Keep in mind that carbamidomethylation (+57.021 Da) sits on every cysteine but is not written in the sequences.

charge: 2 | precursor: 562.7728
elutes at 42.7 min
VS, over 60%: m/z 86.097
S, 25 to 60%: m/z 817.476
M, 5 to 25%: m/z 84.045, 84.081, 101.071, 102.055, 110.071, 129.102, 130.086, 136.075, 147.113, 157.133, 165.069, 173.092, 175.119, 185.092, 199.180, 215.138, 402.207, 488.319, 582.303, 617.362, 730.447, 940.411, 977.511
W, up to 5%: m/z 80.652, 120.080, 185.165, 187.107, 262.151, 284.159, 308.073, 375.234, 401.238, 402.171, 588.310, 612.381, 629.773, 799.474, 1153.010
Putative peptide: M(ox)CSLEIISR
Match confidence: 99%
Modified residues: oxidation on M1; Formula: C45H81N13O16S2; Explained intensity: 50%; Backbone bonds with an ion: 8 of 8; Measured neutral mass: 1123.531 Da; Order not fixed by the main ion series: none
Peak identities:
| m/z | ion |
|---|---|
| 84.045 | immonium E-H2O |
| 86.097 | immonium L/I |
| 102.055 | immonium E |
| 175.119 | y1 |
| 262.151 | y2 |
| 308.073 | b2 |
| 375.234 | y3 |
| 488.319 | y4 |
| 617.362 | y5 |
| 730.447 | y6 |
| 799.474 | y7-H2O |
| 817.476 | y7 |
| 977.511 | y8 |

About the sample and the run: Sample organism: Schistosoma mansoni. Experimental condition: material: esophageal fragment of adult worm; time: adult, 45 days after mouse infection. Enzymatic digestion was performed using trypsin. Instrument | Q Exactive HF.